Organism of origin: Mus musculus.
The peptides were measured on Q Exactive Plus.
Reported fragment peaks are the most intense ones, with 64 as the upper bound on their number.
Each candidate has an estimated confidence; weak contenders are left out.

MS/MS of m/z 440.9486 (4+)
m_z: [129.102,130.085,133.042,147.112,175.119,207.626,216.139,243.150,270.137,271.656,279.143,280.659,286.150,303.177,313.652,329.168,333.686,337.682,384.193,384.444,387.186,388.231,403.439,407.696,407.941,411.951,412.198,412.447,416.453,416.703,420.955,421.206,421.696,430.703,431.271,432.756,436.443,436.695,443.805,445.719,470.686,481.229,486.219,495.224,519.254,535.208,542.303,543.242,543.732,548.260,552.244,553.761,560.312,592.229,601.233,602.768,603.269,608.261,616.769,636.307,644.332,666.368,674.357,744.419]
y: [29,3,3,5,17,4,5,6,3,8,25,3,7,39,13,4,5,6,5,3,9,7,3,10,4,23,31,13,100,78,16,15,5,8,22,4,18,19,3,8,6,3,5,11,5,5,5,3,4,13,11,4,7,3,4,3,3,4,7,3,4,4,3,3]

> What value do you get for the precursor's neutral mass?
Result 1759.765 Da; calc: (m/z − 1.00728) × 4.

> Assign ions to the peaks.
175.119 is y1 | 303.177 is y2 | 431.271 is y3 | 216.139 is y3²⁺ | 560.312 is y4 | 280.659 is y4²⁺ | 674.357 is y5 | 337.682 is y5²⁺ | 445.719 is y7²⁺ | 519.254 is y8²⁺ | 286.150 is b2 | 279.143 is b4²⁺ | 601.233 is b9²⁺ | 207.626 is y3-NH3²⁺ | 542.303 is y4-H2O | 271.656 is y4-H2O²⁺ | 329.168 is y5-NH3²⁺ | 553.761 is y9-H3PO4²⁺ | 270.137 is b4-H2O²⁺ | 313.652 is b5-H3PO4²⁺ | 387.186 is b6-H3PO4²⁺ | 430.703 is b7-H3PO4²⁺ | 470.686 is b7-H2O²⁺ | 495.224 is b8-H3PO4²⁺ | 535.208 is b8-H2O²⁺ | 552.244 is b9-H3PO4²⁺ | 592.229 is b9-H2O²⁺ | 616.769 is b10-H3PO4²⁺ | 416.453 is precursor-H3PO4⁴⁺ | 436.443 is precursor-H2O⁴⁺ | 436.695 is precursor-NH3⁴⁺ | 416.703 is precursor-H3PO4⁴⁺ M+1

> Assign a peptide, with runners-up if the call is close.
1) ERRDS[+79.9663]FSENEKQR - 99%

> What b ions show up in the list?
b2, b4 and b9.

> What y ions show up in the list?
y1, y2, y3, y4, y5, y7 and y8.